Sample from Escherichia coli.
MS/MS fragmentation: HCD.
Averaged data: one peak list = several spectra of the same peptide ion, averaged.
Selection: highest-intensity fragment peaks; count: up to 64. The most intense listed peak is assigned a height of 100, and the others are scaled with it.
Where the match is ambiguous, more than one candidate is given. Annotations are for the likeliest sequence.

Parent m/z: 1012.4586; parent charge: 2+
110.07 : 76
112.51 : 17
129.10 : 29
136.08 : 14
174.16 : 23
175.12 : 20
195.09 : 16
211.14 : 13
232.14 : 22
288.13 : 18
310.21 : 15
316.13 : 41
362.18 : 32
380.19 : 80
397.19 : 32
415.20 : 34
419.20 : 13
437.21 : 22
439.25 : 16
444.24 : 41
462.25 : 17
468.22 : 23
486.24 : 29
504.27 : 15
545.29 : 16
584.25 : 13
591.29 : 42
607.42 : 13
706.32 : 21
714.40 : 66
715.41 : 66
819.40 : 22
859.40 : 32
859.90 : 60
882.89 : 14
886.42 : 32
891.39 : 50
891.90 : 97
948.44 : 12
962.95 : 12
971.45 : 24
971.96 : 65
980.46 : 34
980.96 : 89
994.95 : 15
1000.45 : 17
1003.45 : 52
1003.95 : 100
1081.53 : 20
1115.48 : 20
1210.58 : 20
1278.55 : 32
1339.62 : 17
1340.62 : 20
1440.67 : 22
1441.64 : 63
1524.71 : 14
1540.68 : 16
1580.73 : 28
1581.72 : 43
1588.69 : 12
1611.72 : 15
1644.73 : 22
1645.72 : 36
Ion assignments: {"110.07": "immonium H", "136.08": "immonium Y", "175.12": "y1", "232.14": "y2", "288.13": "int(MVG)", "362.18": "b3-18", "380.19": "b3", "419.20": "b4-18", "437.21": "b4", "444.24": "y4-18", "462.25": "y4", "584.25": "b5", "591.29": "y5", "706.32": "y6", "819.40": "y7", "859.40": "y15-64^2", "859.90": "y15-64^2+i", "882.89": "y15-17^2", "891.39": "y15^2", "891.90": "y15^2+i", "980.46": "prec-64^2", "1003.45": "prec-18^2", "1003.95": "prec-18^2+i", "1081.53": "y9", "1210.58": "y10", "1339.62": "y11", "1340.62": "y11+i", "1440.67": "y12", "1580.73": "y14-64", "1581.72": "y14-64+i", "1644.73": "y14", "1645.72": "y14+i"}
ID: ELHGM(+15.99)TEEVYLDEMVGR
Confidence in the match: firm
Modified residues: oxidation on M5
Monoisotopic mass: 2022.9027 Da
Bonds covered: 13 of 16
Protein match: Inducible lysine decarboxylase (cadA, P0A9H3)
Location: 627-643